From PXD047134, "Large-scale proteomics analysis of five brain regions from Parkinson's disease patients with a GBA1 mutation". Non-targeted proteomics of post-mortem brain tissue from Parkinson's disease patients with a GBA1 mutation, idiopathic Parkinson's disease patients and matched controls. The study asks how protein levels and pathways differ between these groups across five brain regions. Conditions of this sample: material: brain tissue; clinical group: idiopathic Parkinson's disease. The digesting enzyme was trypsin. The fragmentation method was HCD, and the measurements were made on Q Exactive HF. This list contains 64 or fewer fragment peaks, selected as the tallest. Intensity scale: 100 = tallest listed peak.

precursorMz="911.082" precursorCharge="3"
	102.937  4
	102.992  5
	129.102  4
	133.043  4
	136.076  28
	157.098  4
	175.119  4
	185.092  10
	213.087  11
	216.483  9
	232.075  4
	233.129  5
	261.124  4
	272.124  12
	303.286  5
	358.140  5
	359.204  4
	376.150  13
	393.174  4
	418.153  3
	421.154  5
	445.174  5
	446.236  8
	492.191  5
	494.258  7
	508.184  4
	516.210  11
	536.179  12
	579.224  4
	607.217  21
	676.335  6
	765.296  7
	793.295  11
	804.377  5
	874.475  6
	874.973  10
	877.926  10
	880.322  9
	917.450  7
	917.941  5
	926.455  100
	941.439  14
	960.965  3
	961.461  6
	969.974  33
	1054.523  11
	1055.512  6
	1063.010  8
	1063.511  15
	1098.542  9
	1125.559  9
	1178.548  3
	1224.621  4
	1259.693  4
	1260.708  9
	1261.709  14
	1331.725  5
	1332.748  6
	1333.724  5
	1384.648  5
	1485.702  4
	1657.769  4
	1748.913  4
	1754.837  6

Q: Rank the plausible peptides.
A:
  DPYC[Carbamidomethyl]AWSPPTATC[Carbamidomethyl]VALHQTESPSR, probability 99%

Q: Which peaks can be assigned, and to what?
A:
175.119,y1
359.204,y3
446.236,y4
676.335,y6
804.377,y7
941.439,y8
1054.523,y9
1125.559,y10
1224.621,y11
1384.648,y12
1485.702,y13
1657.769,y15
1754.837,y16
877.926,y16^2
926.455,y17^2
969.974,y18^2
1063.010,y19^2
1098.542,y20^2
1178.548,y21^2
213.087,b2
376.150,b3
536.179,b4
607.217,b5
793.295,b6
880.322,b7
917.450,y17-H2O^2
917.941,y17-NH3^2
960.965,y18-H2O^2
961.461,y18-NH3^2
358.140,b3-H2O
185.092,a2
508.184,a4
579.224,a5
765.296,a6
232.075,internal C[Carbamidomethyl]A
233.129,internal PY-CO
261.124,internal PY
272.124,internal SPS
418.153,internal C[Carbamidomethyl]AW
421.154,internal PYC[Carbamidomethyl]
492.191,internal PYC[Carbamidomethyl]A
133.043,Imm-C(cam)
136.076,Imm-Y
1063.511,y19^2+i

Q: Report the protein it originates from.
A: Semaphorin-4D (SEMA4D, Q92854), residues 517 to 540.

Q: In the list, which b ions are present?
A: b2, b3, b4, b5, b6 and b7.

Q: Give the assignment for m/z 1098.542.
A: m/z 1098.542 = y20^2; the last 20 residues (AWSPPTATCVALHQTESPSR), charge 2+.

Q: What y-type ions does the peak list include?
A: y1, y3, y4, y6, y7, y8, y9, y10, y11, y12, y13, y15, y16, y17, y18, y19, y20 and y21.